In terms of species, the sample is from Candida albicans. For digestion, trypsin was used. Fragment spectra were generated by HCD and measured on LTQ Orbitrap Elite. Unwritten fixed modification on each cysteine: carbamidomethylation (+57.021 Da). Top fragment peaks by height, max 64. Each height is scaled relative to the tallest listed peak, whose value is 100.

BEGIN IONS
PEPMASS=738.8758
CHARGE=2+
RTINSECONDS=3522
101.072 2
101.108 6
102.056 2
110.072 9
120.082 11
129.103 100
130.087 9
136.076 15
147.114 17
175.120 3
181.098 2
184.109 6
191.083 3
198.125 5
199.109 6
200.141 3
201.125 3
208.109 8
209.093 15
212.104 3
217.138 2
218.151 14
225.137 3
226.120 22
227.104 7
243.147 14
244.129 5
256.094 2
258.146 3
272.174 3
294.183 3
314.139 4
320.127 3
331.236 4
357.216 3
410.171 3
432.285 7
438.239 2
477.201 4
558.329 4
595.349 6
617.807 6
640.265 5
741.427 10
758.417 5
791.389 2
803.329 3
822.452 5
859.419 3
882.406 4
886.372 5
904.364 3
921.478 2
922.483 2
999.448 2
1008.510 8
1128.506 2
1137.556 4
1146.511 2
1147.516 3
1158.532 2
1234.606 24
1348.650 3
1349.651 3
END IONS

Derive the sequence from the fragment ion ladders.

The precursor sits at m/z 738.8758 with charge 2+, so the neutral mass is 1475.737 Da.

y series, C-terminal residue first, counted from water plus a proton (19.018):
y1 147.114: +128.096 = K
y2 218.151: +71.037 = A
y3 331.236: +113.085 = L/I
y4 432.285: +101.049 = T
y5 595.349: +163.064 = Y
y6 758.417: +163.068 = Y
y7 921.478: +163.061 = Y
y8 1008.510: +87.032 = S
y9 1137.556: +129.046 = E
y10 1234.606: +97.050 = P
y11 1348.650: +114.044 = N
Subtracting the last y ion from MH+: 128.09 = K

b series, read from the N-terminus, starting from a proton (1.007):
b2 243.147: +242.140 = maybe E + L/I, or K + N; order not shown
b? 882.406: +639.259 = a gap (residues unknown)
b? 1146.511: +264.105 = maybe T + Y; order not shown
The last b ion falls 312.22 short of MH+ minus water, which corresponds to a gap (residues unknown)

The peptide KNPESYYYTIAK is the match, with a theoretical mass of 1475.730 Da. The steps do not tell L from I, so the letters chosen there are not shown by the ladders.

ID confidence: confident
Peak labels: a1 = 101.108 | E immonium = 102.056 | y1-H2O = 129.103 | y1-NH3 = 130.087 | Y immonium = 136.076 | y1 = 147.114 | y2-H2O = 200.141 | y2-NH3 = 201.125 | y2 = 218.151 | b2-H2O = 225.137 | b2-NH3 = 226.120 | b2 = 243.147 | internal-PES = 314.139 | y3 = 331.236 | y4 = 432.285 | internal-PESY = 477.201 | y5 = 595.349 | y10^2 = 617.807 | internal-PESYY = 640.265 | y6 = 758.417 | internal-PESYYY = 803.329 | b7 = 882.406 | y7 = 921.478 | y7 13C = 922.483 | y8 = 1008.510 | b9-H2O = 1128.506 | y9 = 1137.556 | b9 = 1146.511 | b9 13C = 1147.516 | y10 = 1234.606 | y11 = 1348.650 | y11 13C = 1349.651